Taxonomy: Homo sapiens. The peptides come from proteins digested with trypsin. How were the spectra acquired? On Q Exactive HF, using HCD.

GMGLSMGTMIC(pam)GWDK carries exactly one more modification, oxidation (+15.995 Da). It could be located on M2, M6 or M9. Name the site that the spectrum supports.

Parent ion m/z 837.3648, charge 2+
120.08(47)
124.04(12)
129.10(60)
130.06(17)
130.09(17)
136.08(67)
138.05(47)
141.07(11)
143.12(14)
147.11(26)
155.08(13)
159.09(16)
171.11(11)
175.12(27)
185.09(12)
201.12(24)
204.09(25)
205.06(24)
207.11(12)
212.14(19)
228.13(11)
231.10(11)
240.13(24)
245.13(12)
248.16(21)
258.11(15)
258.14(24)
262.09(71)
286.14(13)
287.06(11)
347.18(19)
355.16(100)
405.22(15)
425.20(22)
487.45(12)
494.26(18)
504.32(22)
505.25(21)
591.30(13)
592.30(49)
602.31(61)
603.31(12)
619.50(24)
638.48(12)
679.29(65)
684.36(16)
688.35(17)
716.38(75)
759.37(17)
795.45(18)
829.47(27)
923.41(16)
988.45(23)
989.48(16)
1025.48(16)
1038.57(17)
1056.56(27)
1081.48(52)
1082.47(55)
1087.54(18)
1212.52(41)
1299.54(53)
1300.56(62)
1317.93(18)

Modification at M2 explains b3 at 262.09, y10 at 1212.52 and y11 at 1299.54; modification at M6 does not. A fit to b3 at 262.09, y9 at 1081.48 and y11 at 1299.54 is obtained with M2 and not with M9. With the modification at M2, the peptide reads GM(ox)GLSMGTMIC(pam)GWDK.

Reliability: 0.99
Labelled peaks:
y1	147.11
y5	679.29
y7	923.41
y9	1081.48
y10	1212.52
y11	1299.54
b2	205.06
b3	262.09
y1-H2O	129.10
y1-NH3	130.09
b2-CH4SO	141.07
int. GLS-H2O	240.13
int. GLS	258.14
Imm-W	159.09
y9 13C	1082.47
y11 13C	1300.56